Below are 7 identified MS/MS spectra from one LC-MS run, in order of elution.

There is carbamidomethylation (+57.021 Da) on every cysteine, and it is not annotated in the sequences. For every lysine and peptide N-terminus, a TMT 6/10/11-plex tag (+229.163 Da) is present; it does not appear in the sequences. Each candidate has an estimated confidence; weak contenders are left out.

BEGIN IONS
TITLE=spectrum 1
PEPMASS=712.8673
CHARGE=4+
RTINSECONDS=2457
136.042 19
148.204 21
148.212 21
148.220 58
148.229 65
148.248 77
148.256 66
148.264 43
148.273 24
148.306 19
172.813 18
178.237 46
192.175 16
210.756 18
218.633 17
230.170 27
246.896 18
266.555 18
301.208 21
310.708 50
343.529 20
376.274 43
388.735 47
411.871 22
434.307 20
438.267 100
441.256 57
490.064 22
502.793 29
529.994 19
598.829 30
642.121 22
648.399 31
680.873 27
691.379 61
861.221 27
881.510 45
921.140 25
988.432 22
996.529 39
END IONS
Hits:
#1 AHPLQLDSSSDASNSIDGPDHVK | 0.90
Mass error: -0.1 ppm; Explained intensity: 34%; Cleavages seen: 9 of 22; Species: Felis catus; Order not shown by the fragments: P3-L4, L6-D7, S8-N14, S15-I16, G18-V22
Assigned peaks: 376.274 [y1], 881.510 [y6], 441.256 [y6 2+], 996.529 [y7], 598.829 [y9 2+], 301.208 [b1], 438.267 [b2], 648.399 [b4], 388.735 [b5 2+], 502.793 [b7 2+], 230.170 [whole tag]

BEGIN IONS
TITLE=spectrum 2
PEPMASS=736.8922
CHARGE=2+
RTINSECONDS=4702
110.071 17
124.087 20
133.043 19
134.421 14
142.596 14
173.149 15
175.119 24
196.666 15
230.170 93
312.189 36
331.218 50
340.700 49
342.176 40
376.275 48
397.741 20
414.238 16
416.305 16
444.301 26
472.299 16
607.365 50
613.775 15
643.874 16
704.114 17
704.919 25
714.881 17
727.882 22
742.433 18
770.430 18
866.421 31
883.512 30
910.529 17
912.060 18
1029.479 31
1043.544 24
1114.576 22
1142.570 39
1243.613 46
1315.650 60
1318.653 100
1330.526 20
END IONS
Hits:
#1 TIYYLCAPSR | 0.99
Mass error: +0.1 ppm; Explained intensity: 47%; Cleavages seen: 8 of 9; Species: Felis catus; Order not shown by the fragments: P8-S9
Assigned peaks: 175.119 [y1], 866.421 [y7], 1029.479 [y8], 1142.570 [y9], 331.218 [b1], 444.301 [b2], 607.365 [b3], 770.430 [b4], 883.512 [b5], 1043.544 [b6], 1114.576 [b7], 342.176 [y3-NH3], 416.305 [a2], 742.433 [a4], 727.882 [parent-H2O 2+], 133.043 [immonium C(cam)], 230.170 [whole tag]

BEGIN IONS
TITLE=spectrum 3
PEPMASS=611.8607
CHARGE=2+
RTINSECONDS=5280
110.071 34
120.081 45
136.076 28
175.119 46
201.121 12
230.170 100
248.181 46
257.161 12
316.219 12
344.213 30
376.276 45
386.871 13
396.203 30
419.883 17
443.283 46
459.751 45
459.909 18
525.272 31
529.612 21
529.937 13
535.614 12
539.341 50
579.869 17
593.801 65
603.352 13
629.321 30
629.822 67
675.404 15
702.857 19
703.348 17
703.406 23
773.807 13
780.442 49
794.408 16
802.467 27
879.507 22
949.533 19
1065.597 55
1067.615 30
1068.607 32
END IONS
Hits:
#1 NVPYVFVR | 0.99
Mass error: -0.4 ppm; Explained intensity: 36%; Cleavages seen: 5 of 7; Species: Felis catus; Order not shown by the fragments: P3-V5
Assigned peaks: 175.119 [y1], 780.442 [y6], 879.507 [y7], 344.213 [b1], 443.283 [b2], 802.467 [b5], 949.533 [b6], 257.161 [y2-NH3], 316.219 [a1], 603.352 [parent-NH3 2+], 120.081 [immonium F], 136.076 [immonium Y], 230.170 [whole tag]

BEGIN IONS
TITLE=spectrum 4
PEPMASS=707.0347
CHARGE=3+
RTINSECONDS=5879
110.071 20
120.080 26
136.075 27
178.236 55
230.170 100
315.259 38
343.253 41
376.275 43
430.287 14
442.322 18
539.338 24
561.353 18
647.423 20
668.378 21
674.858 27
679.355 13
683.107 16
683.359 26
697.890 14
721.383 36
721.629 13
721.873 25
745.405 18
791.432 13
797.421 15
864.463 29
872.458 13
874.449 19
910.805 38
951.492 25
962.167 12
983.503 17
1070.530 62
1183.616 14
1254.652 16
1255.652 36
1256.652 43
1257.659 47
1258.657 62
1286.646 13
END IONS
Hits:
#1 LVSGYDSYGNICGQK | 0.99
Mass error: +0.1 ppm; Explained intensity: 33%; Cleavages seen: 7 of 14; Species: Felis catus; Order not shown by the fragments: S3-D6, Y8-I11, G13-Q14
Assigned peaks: 376.275 [y1], 561.353 [y3], 721.383 [y4], 343.253 [b1], 442.322 [b2], 864.463 [b6], 951.492 [b7], 315.259 [a1], 136.075 [immonium Y], 230.170 [whole tag]
Apparently also in the isolation window: ISWEEYK, 2+, precursor 706.90. Ions: 430.287 [b2], 539.338 [y2], 668.378 [y3], 745.405 [b4], 797.421 [y4], 874.449 [b5], 983.503 [y5], 1070.530 [y6]

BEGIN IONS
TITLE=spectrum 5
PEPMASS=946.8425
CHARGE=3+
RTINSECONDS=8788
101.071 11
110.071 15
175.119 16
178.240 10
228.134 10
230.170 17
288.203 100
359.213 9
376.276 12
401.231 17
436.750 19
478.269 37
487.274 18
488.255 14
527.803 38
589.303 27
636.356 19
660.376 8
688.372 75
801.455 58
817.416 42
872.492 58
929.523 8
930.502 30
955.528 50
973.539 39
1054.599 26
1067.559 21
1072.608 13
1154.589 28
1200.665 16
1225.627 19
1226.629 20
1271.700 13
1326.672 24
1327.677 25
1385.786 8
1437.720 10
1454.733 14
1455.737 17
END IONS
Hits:
#1 EETVLATVQALQTASHLSQQADLR | 0.99
Mass error: -1.0 ppm; Explained intensity: 82%; Cleavages seen: 19 of 23; Species: Felis catus; Order not shown by the fragments: S18-D22
Assigned peaks: 175.119 [y1], 288.203 [y2], 817.416 [y7], 930.502 [y8], 1067.559 [y9], 1154.589 [y10], 1225.627 [y11], 1326.672 [y12], 1454.733 [y13], 359.213 [b1], 488.255 [b2], 589.303 [b3], 688.372 [b4], 801.455 [b5], 872.492 [b6], 973.539 [b7], 1072.608 [b8], 1200.665 [b9], 1271.700 [b10], 1437.720 [y13-NH3], 955.528 [b7-H2O], 1054.599 [b8-H2O], 660.376 [a4], 228.134 [internal VQ], 101.071 [immonium Q], 110.071 [immonium H], 230.170 [whole tag], 1226.629 [y11 iso1], 1327.677 [y12 iso1], 1455.737 [y13 iso1]

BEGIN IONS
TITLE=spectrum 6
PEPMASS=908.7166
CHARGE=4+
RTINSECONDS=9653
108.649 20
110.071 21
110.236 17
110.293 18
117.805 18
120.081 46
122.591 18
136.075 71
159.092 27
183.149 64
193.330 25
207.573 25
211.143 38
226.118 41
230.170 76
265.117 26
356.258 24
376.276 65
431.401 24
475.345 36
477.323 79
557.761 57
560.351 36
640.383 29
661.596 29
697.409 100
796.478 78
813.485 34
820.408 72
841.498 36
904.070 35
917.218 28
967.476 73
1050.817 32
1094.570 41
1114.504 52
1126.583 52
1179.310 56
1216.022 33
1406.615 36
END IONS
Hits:
#1 DFAEQFM[Oxidation]YEYSINYGQAPLPLLVGYTK | 0.90
Mass error: +0.3 ppm; Explained intensity: 56%; Cleavages seen: 10 of 26; Species: Felis catus; Order not shown by the fragments: D1-Q5, Y8-E9, Y10-L19, P20-L22
Assigned peaks: 376.276 [y1], 477.323 [y2], 640.383 [y3], 697.409 [y4], 796.478 [y5], 560.351 [y8 2+], 820.408 [b5], 967.476 [b6], 1114.504 [b7], 1406.615 [b9], 183.149 [internal PL-CO], 211.143 [internal PL], 265.117 [internal YT], 120.081 [immonium F], 136.075 [immonium Y], 230.170 [whole tag]

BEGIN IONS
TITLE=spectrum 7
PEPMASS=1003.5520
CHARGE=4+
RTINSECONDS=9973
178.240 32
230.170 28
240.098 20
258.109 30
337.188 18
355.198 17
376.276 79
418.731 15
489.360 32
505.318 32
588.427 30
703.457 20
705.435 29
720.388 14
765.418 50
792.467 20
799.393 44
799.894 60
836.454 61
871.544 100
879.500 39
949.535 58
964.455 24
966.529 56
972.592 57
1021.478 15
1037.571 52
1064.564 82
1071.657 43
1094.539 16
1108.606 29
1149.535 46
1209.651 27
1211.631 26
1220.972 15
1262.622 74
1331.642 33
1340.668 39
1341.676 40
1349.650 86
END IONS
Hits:
#1 ASFANEDGQISPGSLLLAGAIAGMPAASLVTPADVIK | 0.90
Mass error: -0.4 ppm; Explained intensity: 44%; Cleavages seen: 13 of 36; Species: Felis catus; Order not shown by the fragments: A1-N5, E6-D7, P12-L29, P32-A33
Assigned peaks: 376.276 [y1], 489.360 [y2], 588.427 [y3], 703.457 [y4], 871.544 [y6], 972.592 [y7], 1071.657 [y8], 720.388 [b5], 964.455 [b7], 1021.478 [b8], 1149.535 [b9], 1262.622 [b10], 1349.650 [b11], 1331.642 [b11-H2O], 355.198 [internal ISPG], 230.170 [whole tag]

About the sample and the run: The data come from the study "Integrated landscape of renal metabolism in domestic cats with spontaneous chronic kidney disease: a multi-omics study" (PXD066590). The analysed material came from Felis catus. Proteins were proteolysed with trypsin. The mass spectrometer used for acquisition was Orbitrap Fusion Lumos.